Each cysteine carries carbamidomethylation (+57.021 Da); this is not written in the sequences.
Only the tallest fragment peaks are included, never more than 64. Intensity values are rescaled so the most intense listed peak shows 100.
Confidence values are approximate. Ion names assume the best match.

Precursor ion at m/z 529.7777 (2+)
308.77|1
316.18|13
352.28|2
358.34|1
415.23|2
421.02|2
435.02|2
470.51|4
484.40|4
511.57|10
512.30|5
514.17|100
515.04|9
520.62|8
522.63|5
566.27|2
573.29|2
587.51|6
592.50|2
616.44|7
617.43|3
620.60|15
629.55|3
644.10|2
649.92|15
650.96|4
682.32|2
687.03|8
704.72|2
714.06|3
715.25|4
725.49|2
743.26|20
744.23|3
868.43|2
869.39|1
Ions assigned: none
What it could be: no reliable match

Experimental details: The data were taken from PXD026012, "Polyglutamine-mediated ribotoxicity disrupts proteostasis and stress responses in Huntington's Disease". Organisms in this study: Homo sapiens and Mus musculus. The study asks how polyglutamine-expanded huntingtin disrupts translation, leading to ribosome pausing, collisions and eIF5A depletion in Huntington's disease models. Proteomics was done on isolated polysomes, including RNase-digested polysomes, and on detergent-resistant aggregate fractions from HD mouse brain and cultured cells. The proteins had been digested by trypsin. Fragments were measured at unit resolution, so match them within 0.5 m/z.